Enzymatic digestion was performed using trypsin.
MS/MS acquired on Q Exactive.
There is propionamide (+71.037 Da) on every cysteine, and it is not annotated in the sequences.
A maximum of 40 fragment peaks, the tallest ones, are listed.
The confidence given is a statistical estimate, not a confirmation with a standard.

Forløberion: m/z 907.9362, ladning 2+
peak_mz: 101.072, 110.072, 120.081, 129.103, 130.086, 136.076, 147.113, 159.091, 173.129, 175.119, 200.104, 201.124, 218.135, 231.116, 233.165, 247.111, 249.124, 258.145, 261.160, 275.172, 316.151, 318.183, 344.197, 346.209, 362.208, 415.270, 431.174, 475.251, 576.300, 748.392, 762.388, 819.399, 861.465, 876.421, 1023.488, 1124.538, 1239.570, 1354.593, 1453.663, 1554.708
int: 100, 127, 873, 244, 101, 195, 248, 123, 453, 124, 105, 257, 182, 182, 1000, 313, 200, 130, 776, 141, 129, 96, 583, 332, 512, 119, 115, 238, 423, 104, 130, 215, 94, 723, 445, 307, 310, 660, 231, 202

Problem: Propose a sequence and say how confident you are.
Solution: LFTVDDTFGGWTEAQK (prob. 99%)

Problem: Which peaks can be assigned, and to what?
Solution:
m/z 147.113: y1 +K
m/z 275.172: y2 +Q
m/z 346.209: y3 +A
m/z 475.251: y4 +E
m/z 819.399: y7 +GWT
m/z 876.421: y8 +G
m/z 1023.488: y9 +F
m/z 1124.538: y10 +T
m/z 1354.593: y12 +DD
m/z 1453.663: y13 +V
m/z 1554.708: y14 +T
m/z 261.160: b2 +LF
m/z 362.208: b3 +T
m/z 576.300: b5 +VD
m/z 1239.570: b11
m/z 129.103: y1-H2O
m/z 130.086: y1-NH3
m/z 258.145: y2-NH3
m/z 344.197: b3-H2O
m/z 233.165: a2
m/z 173.129: TV-CO internal
m/z 200.104: AQ internal
m/z 201.124: TV internal
m/z 249.124: FT internal
m/z 316.151: TVD internal
m/z 101.072: Q immonium
m/z 120.081: F immonium
m/z 159.091: W immonium

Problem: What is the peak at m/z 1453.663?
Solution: m/z 1453.663: y13, the last 13 residues (VDDTFGGWTEAQK), charge 1+.

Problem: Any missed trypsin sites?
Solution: It has none.

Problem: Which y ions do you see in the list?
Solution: y1, y2, y3, y4, y7, y8, y9, y10, y12, y13 and y14.